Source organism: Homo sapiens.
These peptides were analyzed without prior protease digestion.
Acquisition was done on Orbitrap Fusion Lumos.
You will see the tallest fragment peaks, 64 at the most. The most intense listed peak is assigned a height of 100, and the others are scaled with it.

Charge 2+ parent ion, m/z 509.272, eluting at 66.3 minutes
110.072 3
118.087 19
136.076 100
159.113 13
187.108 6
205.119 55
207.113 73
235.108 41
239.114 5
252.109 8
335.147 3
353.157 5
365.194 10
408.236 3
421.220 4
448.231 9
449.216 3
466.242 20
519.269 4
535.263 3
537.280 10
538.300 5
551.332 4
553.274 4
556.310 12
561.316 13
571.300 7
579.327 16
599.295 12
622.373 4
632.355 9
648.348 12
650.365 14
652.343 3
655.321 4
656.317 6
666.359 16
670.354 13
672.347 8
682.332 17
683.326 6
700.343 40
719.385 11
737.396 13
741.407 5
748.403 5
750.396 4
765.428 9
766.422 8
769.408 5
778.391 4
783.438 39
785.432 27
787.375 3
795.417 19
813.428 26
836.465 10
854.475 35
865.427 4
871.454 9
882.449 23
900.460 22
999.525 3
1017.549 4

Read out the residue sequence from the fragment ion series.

A precursor at m/z 509.272 with charge 2+ means a neutral mass of 1016.529 Da.

The y ladder begins at 19.018 (water plus a proton) and is read from the C-terminus:
y1 118.087: +99.069 = V
y2 205.119: +87.032 = S
y 556.310: +351.191 = a gap (residues unknown)
y 670.354: +114.044 = N
y 783.438: +113.084 = L/I
y 854.475: +71.037 = A
Whole peptide (MH+) minus the last y ion: 163.06 = Y

Start at 1.007 (a proton) and follow the b series from the N-terminus:
b2 235.108: +234.101 = a mass that would fit A + Y, or F + S, or H + P
b 599.295: +364.187 = a gap (residues unknown)
b 700.343: +101.048 = T
b 813.428: +113.085 = L/I
b 900.460: +87.032 = S
Remainder from the last b ion to MH+ minus water: 99.07 = V

Joining the ladders at b 599.295 and y 556.310: 137.06 = H

YALNHTLSV is the matched peptide, and its calculated mass is 1016.529 Da. The ladders do not distinguish L from I.

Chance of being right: 99%
Labelled peaks:
| m/z | ion |
|---|---|
| 110.072 | immonium H |
| 118.087 | y1 |
| 136.076 | immonium Y |
| 187.108 | y2-18 |
| 205.119 | y2 |
| 207.113 | a2 |
| 235.108 | b2 |
| 239.114 | HT internal |
| 252.109 | NH internal |
| 335.147 | NHT-18 internal |
| 353.157 | NHT internal |
| 365.194 | LNH internal |
| 466.242 | LNHT internal |
| 538.300 | y5-18 |
| 556.310 | y5 |
| 571.300 | a5 |
| 599.295 | b5 |
| 652.343 | y6-18 |
| 670.354 | y6 |
| 672.347 | a6 |
| 682.332 | b6-18 |
| 700.343 | b6 |
| 765.428 | y7-18 |
| 783.438 | y7 |
| 785.432 | a7 |
| 795.417 | b7-18 |
| 813.428 | b7 |
| 836.465 | y8-18 |
| 854.475 | y8 |
| 882.449 | b8-18 |
| 900.460 | b8 |